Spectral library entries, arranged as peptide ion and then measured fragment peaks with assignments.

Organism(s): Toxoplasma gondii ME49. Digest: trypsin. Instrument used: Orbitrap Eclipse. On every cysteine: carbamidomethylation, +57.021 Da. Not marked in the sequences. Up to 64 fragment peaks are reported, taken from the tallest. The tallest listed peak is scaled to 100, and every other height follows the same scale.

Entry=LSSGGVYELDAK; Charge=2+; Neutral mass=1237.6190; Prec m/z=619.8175
idx	M/Z	Relative	Ion
1	86.096	58	imm. L/I
2	101.071	9
3	110.071	13
4	125.108	7
5	129.066	8
6	129.102	46	y1-H2O
7	136.075	54	imm. Y
8	145.097	28
9	147.113	10	y1
10	155.117	10
11	173.092	25
12	173.128	57	a2
13	175.119	21
14	181.497	21
15	183.113	18	b2-H2O
16	201.123	34	b2
17	202.082	13	internal SGG
18	214.082	8
19	218.150	28	y2
20	223.108	17
21	233.093	9
22	244.166	7
23	249.160	9
24	251.104	11
25	270.144	8	b3-H2O
26	273.158	8
27	277.154	10
28	293.114	15	internal YE
29	333.178	20	y3
30	446.265	27	y4
31	452.267	8
32	510.758	14	y10-H2O++
33	521.224	15	internal YELD
34	575.305	25	y5
35	593.253	9
36	651.331	9
37	675.353	9
38	681.345	8
39	726.868	7
40	736.370	8
41	738.369	100	y6
42	774.415	9
43	793.380	10	b8
44	821.390	9
45	834.409	10
46	837.441	24	y7
47	842.916	13
48	843.401	22
49	883.526	9
50	884.530	22
51	886.501	33
52	894.453	27	y8
53	931.438	8
54	951.479	56	y9
55	972.526	7
56	973.534	28
57	987.452	8
58	988.460	36
59	1038.513	100	y10
60	1072.492	7
61	1075.493	31
62	1107.539	10	y11-H2O
63	1110.594	9
64	1125.545	83	y11
$$$$
How sure: very strong, 99%

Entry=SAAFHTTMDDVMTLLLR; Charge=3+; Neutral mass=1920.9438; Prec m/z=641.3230
idx	M/Z	Relative	Ion
1	110.070	6	imm. H
2	120.080	7	imm. F
3	129.101	3
4	131.080	15	a2
5	159.075	16	b2
6	175.118	19	y1
7	185.091	3
8	187.106	5
9	187.143	9	internal TL-CO
10	199.179	4	internal LL-CO
11	205.100	4	internal TM-CO
12	215.084	3	internal TM-H2O
13	215.138	5	internal TL
14	227.174	4	internal LL
15	230.113	6	b3
16	233.094	6	internal TM
17	239.114	4	internal HT
18	271.175	7	y2-NH3
19	285.132	3	internal FH
20	288.202	14	y2
21	346.182	2	internal MTL
22	356.172	2	internal AFH
23	384.260	4	y3-NH3
24	386.188	3
25	401.286	30	y3
26	486.247	4	a5
27	514.241	10	b5
28	514.371	36	y4
29	539.220	8	b10++
30	565.749	3
31	571.389	3
32	574.754	2
33	597.276	3	b6-H2O
34	597.418	2
35	615.291	10	b6
36	615.419	100	y5
37	625.400	3
38	680.308	3
39	698.325	8	b7-H2O
40	699.339	3
41	701.258	8
42	716.338	8	b7
43	728.450	13	y6-H2O
44	746.459	95	y6
45	800.329	3
46	804.334	5
47	829.371	4	b8-H2O
48	845.529	8	y7
49	847.377	7	b8
50	848.339	8
51	919.363	15
52	960.553	6	y8
53	962.403	9	b9
54	990.407	3
55	1057.567	2	y9-H2O
56	1059.422	9	b10-H2O
57	1075.584	6	y9
58	1077.431	76	b10
59	1148.505	5	a11
60	1158.487	6	b11-H2O
61	1176.501	27	b11
62	1207.621	3
63	1307.558	3
64	1391.578	2
$$$$
How sure: very strong, 99%